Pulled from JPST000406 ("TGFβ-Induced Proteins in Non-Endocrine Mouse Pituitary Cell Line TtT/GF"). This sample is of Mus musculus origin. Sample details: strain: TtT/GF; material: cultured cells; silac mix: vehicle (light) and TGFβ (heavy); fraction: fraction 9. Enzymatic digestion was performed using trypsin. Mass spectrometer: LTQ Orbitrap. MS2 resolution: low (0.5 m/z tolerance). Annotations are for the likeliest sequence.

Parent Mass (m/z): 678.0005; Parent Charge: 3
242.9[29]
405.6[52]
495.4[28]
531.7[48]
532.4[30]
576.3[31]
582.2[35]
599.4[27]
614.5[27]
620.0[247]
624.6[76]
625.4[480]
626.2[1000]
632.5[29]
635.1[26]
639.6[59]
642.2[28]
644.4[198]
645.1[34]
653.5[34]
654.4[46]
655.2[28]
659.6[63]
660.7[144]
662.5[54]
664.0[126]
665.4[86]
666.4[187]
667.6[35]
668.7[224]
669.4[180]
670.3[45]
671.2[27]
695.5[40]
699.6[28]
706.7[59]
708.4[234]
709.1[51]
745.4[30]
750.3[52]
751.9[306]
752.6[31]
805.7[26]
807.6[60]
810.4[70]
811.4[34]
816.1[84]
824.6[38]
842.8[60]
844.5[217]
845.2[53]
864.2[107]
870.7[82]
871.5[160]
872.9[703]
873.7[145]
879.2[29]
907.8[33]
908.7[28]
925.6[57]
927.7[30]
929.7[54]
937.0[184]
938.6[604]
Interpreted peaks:
- y(4), 495.4
- y(18) 3+, 626.2
- y(11) 2+, 644.4
- b(14)-H2O 2+ or b(14)-NH3 2+, 660.7
- y(12)-H2O 2+, 664.0
- b(14) 2+, 669.4
- y(6), 695.5
- y(13) 2+, 708.4
- b(9), 745.4
- y(14) 2+, 751.9
- y(15) 2+, 816.1
- y(16) 2+, 844.5
- y(17)-H2O 2+, 864.2
- y(17) 2+, 872.9
- y(8), 925.6
- y(18) 2+, 938.6
Proposed peptide: GVMGGQSAGPQHTEAETIQK[+6.0201] (confidence 99%)
Mods: a heavy SILAC label on K20; Theoretical neutral mass: 2030.9787 Da; Precursor mass error: +0.5 ppm; Share of listed intensity explained: 54%; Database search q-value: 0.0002; Protein: General vesicular transport factor p115 (Uso1, Q9Z1Z0); Location: 6-25; Organism: Mus musculus; Measured neutral mass: 2030.980 Da; Order not shown by the fragments: G1-V2, A8-G9, P10-H12, T13-E14, A15-E16, T17-K20